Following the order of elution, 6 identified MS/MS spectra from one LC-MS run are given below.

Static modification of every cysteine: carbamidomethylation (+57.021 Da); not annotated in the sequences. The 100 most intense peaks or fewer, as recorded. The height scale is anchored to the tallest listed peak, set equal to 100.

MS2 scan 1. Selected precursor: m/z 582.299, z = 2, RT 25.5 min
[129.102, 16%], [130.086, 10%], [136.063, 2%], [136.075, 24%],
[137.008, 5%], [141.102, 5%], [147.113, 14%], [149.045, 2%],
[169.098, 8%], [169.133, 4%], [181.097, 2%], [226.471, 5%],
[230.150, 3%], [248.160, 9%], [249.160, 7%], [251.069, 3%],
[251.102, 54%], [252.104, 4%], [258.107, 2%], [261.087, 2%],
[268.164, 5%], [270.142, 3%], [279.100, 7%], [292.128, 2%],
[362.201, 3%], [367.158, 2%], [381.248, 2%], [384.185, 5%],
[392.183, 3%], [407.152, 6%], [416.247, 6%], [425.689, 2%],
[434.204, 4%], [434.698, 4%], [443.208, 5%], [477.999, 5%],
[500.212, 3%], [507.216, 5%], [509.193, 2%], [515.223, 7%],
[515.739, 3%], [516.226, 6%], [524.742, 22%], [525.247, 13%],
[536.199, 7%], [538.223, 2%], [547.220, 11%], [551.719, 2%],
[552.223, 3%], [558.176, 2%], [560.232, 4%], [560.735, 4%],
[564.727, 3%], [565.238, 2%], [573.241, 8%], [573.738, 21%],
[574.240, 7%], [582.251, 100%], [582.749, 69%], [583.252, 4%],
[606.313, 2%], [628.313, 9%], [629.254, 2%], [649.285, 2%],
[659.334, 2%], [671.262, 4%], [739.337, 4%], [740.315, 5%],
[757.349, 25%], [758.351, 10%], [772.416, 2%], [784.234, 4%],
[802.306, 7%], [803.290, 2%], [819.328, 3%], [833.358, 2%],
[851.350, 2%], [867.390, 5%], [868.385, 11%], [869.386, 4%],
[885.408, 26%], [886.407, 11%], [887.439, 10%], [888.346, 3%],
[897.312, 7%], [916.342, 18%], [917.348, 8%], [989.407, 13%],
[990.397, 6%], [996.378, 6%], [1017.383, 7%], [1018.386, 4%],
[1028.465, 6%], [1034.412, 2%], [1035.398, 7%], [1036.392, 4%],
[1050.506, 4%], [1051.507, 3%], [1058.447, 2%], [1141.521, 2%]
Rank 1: IYDLQDPTAK
P(correct): 0.85
Alternative assignments: IYDLQDPATK [0.05]
The peaks leave doubt about the order of one residue pair.
Intensity explained: 13%
Residues the ladder does not order: Q5-D6, P7-A9
Explained peaks, taking the likeliest candidate:
* 147.11 = y1
* 416.25 = y4
* 659.33 = y6
* 772.42 = y7
* 887.44 = y8
* 1050.51 = y9
* 392.18 = b3
* 129.10 = y1-18
* 130.09 = y1-17
* 249.16 = a2
* 136.08 = imm Y
* 1051.51 = y9 13C

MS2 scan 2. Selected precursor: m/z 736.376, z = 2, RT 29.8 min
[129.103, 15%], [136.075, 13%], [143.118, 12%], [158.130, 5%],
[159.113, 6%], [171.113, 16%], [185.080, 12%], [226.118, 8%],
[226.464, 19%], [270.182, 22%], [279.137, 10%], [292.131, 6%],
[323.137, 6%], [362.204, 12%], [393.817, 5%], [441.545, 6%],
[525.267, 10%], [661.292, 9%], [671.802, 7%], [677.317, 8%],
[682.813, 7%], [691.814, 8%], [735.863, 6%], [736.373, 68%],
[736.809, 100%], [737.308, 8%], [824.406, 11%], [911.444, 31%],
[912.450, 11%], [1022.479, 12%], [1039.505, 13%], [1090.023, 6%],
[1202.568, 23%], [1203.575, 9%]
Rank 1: GLVYQSGEIYGGTK
P(correct): 0.99
Intensity explained: 54%
Residues the ladder does not order: G1-L2, G7-I9, G11-K14
Explained peaks:
* 362.20 = y4
* 525.27 = y5
* 824.41 = y8
* 911.44 = y9
* 1039.51 = y10
* 1202.57 = y11
* 171.11 = b2
* 270.18 = b3
* 129.10 = y1-18
* 1022.48 = y10-17
* 143.12 = a2
* 736.37 = parent(2+)
* 292.13 = int(YQ)
* 136.08 = imm Y
* 912.45 = y9 13C
* 1203.58 = y11 13C

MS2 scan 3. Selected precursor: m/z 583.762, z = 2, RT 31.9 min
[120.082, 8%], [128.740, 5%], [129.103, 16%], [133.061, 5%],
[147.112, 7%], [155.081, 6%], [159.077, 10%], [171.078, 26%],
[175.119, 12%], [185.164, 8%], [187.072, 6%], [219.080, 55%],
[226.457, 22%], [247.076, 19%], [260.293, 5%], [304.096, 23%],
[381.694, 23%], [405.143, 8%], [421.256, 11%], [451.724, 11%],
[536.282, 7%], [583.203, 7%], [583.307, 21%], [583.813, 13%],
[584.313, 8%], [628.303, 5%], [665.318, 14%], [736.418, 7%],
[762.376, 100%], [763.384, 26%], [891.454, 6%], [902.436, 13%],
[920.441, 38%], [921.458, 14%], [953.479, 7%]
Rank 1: DMGTPEDFVR
P(correct): 0.99
Intensity explained: 66%
Residues the ladder does not order: D1-M2, F8-V9
Explained peaks:
* 175.12 = y1
* 421.26 = y3
* 536.28 = y4
* 665.32 = y5
* 762.38 = y6
* 381.69 = y6(2+)
* 920.44 = y8
* 247.08 = b2
* 304.10 = b3
* 405.14 = b4
* 902.44 = y8-18
* 451.72 = y8-18(2+)
* 219.08 = a2
* 159.08 = int(GT)
* 120.08 = imm F
* 763.38 = y6 13C

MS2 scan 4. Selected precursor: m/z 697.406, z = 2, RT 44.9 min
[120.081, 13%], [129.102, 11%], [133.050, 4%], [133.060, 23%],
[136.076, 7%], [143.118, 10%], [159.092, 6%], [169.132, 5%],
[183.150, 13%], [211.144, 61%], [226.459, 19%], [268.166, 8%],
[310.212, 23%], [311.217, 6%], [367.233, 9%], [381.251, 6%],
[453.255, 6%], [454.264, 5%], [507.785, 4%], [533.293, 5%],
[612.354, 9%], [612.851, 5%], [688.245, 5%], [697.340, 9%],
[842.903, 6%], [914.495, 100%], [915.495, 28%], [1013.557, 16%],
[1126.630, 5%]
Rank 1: GIPLVPVNAALDSK
P(correct): 0.90
Intensity explained: 70%
Residues the ladder does not order: G1-I2, P6-A9, A10-K14
Explained peaks:
* 533.29 = y5
* 914.50 = y9
* 1013.56 = y10
* 612.35 = y12(2+)
* 268.17 = b3
* 381.25 = b4
* 129.10 = y1-18
* 143.12 = a2
* 183.15 = int(IP-28)
* 211.14 = int(IP)
* 310.21 = int(PLV)
* 311.22 = int(PLV) 13C
* 612.85 = y12(2+) 13C
* 915.50 = y9 13C

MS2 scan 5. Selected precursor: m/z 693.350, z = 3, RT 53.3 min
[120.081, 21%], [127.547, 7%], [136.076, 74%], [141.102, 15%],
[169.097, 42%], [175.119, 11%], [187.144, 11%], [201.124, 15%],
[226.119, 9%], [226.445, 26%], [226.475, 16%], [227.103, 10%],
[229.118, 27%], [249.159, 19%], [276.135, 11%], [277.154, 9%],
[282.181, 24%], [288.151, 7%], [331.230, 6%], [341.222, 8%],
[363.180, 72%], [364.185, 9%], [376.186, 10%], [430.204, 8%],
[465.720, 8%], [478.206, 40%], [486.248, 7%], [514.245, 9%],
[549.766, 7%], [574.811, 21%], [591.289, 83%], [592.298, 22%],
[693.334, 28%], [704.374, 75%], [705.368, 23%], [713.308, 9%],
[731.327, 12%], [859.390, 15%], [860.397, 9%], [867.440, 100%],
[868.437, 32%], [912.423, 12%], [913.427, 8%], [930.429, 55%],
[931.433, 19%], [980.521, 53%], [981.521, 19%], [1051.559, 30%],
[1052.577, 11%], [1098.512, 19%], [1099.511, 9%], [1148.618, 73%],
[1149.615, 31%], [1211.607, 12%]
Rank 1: VEFQSGGPGAPALYLLDGMR
P(correct): 0.99
Intensity explained: 84%
Residues the ladder does not order: V1-E2, Q4-G9, G18-M19
Explained peaks:
* 175.12 = y1
* 363.18 = y3
* 478.21 = y4
* 591.29 = y5
* 704.37 = y6
* 867.44 = y7
* 980.52 = y8
* 1051.56 = y9
* 1148.62 = y10
* 574.81 = y10(2+)
* 229.12 = b2
* 376.19 = b3
* 859.39 = b9
* 930.43 = b10
* 1098.51 = b12
* 1211.61 = b13
* 912.42 = b10-18
* 201.12 = a2
* 141.10 = int(AP-28)
* 169.10 = int(AP)
* 226.12 = int(PGA)
* 249.16 = int(LY-28)
* 276.14 = int(FQ)
* 277.15 = int(LY)
* 282.18 = int(PAL)
* 120.08 = imm F
* 136.08 = imm Y
* 364.19 = y3 13C
* 592.30 = y5 13C
* 860.40 = b9 13C
* 868.44 = y7 13C
* 913.43 = b10-18 13C
* 931.43 = b10 13C
* 981.52 = y8 13C
* 1099.51 = b12 13C
* 1149.62 = y10 13C

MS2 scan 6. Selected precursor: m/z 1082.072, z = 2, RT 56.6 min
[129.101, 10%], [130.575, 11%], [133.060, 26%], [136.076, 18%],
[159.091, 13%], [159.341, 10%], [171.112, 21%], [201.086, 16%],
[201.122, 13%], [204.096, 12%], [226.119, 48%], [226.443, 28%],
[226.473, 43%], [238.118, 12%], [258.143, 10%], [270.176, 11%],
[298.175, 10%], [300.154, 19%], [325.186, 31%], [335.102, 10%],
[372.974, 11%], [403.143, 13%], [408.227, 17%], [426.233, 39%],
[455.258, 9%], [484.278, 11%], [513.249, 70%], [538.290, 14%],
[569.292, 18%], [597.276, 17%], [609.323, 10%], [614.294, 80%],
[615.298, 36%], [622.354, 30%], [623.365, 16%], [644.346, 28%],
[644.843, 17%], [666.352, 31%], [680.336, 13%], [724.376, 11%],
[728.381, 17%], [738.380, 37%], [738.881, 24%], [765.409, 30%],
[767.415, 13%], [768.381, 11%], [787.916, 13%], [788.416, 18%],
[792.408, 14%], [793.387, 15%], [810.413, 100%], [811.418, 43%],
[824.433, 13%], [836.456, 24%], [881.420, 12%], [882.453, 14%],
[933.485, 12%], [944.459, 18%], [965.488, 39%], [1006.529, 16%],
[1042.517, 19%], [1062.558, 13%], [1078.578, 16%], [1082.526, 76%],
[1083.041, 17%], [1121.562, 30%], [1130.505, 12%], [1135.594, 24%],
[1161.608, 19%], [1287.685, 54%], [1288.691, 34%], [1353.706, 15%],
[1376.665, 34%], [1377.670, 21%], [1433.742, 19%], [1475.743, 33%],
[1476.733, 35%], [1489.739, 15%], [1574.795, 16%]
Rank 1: GMPQVTPVPVDPSAVVAELGLS
P(correct): 0.90
Intensity explained: 37%
Residues the ladder does not order: G1-V5, P7-V8, P9-V10, P12-A14, A17-S22
Explained peaks:
* 1353.71 = y14
* 513.25 = b5
* 614.29 = b6
* 810.41 = b8
* 1006.53 = b10
* 1121.56 = b11
* 1376.67 = b14
* 1475.74 = b15
* 1574.80 = b16
* 201.12 = y2-18
* 258.14 = y3-18
* 597.28 = b6-17
* 792.41 = b8-18
* 793.39 = b8-17
* 298.18 = int(VTP)
* 300.15 = int(VAE)
* 325.19 = int(PQV)
* 426.23 = int(PQVT)
* 622.35 = int(PQVTPV)
* 615.30 = b6 13C
* 811.42 = b8 13C
* 1377.67 = b14 13C

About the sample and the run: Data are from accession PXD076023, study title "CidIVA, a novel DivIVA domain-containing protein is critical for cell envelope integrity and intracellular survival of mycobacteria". Experimental condition: organism: Mycobacterium smegmatis; material: cell lysate immunoprecipitate; treatment: anti-FLAG pull-down; time: 12 h growth. Proteins were cut into peptides with trypsin. Peptides were fragmented with HCD and the spectra were recorded on orbitrap.